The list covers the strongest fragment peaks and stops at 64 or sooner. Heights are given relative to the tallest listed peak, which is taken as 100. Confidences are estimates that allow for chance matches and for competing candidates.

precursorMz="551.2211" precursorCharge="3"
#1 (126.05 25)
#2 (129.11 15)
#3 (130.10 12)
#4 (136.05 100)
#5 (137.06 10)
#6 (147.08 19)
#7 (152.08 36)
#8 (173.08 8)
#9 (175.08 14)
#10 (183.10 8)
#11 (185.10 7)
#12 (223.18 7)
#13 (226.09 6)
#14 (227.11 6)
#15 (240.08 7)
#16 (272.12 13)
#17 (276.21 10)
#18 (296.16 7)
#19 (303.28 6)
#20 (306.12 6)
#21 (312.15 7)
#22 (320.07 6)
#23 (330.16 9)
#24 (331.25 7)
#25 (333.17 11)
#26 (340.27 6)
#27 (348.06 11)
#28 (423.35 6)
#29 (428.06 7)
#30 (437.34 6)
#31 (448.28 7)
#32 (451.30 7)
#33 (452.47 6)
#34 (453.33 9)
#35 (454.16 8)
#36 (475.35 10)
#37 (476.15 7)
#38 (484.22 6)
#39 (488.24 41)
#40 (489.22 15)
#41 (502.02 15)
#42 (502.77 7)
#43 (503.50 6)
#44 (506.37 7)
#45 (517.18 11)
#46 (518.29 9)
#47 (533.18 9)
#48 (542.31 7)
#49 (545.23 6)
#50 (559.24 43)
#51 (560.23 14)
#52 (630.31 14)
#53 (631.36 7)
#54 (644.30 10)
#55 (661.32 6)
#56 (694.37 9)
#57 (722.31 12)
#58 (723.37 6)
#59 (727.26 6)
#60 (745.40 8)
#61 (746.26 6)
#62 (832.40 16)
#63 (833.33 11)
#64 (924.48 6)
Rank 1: RDTDAYSDLS[Phospho]DGEK
Assignment confidence: 60%
Also possible: RDTDAYS[Phospho]DLSDGEK, 35%
Measured neutral mass: 1650.641 Da
Assignments (top candidate):
147.08	y1
276.21	y2
333.17	y3
448.28	y4
272.12	b2
488.24	b4
559.24	b5
722.31	b6
924.48	b8
517.18	y5-H3PO4
630.31	y6-H3PO4
832.40	y8-H3PO4
542.31	b5-NH3
129.11	a1 or y1-H2O
136.05	imm. Y
489.22	b4+i
560.23	b5+i
631.36	y6-H3PO4+i
723.37	b6+i

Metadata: Biological source: Mus musculus. Instrument: Orbitrap Fusion Lumos. Fragment masses are of low resolution, good to about 0.5 m/z.